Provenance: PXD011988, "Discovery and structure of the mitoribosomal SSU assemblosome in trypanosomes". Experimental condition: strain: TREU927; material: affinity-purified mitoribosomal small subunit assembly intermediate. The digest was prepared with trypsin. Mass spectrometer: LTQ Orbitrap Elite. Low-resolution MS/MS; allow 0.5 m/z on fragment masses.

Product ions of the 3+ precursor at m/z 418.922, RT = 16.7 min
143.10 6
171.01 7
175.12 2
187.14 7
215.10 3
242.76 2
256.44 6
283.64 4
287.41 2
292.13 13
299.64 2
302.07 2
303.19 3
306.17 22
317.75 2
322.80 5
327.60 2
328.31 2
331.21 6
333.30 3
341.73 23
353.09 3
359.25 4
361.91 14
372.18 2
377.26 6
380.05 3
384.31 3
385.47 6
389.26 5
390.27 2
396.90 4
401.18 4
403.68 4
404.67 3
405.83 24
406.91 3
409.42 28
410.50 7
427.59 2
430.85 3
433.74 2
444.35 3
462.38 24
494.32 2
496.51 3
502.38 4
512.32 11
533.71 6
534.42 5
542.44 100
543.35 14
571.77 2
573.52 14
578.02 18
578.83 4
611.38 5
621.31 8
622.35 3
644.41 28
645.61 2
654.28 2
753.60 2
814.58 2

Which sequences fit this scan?
RVQQVAALIEK - 99%

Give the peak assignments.
306.17: b5++
322.80: y6++
341.73: b6++
377.26: b7++
384.31: b3+
389.26: y3+
494.32: b4-H2O+
502.38: y4+
512.32: b4+
573.52: y5+
611.38: b5+
644.41: y6+
645.61: y6+ 13C
753.60: b7+

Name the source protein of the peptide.
Uncharacterized protein (Tb11.01.3300, Q383D1), residues 86 to 96.

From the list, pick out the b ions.
b3, b4, b5, b6 and b7.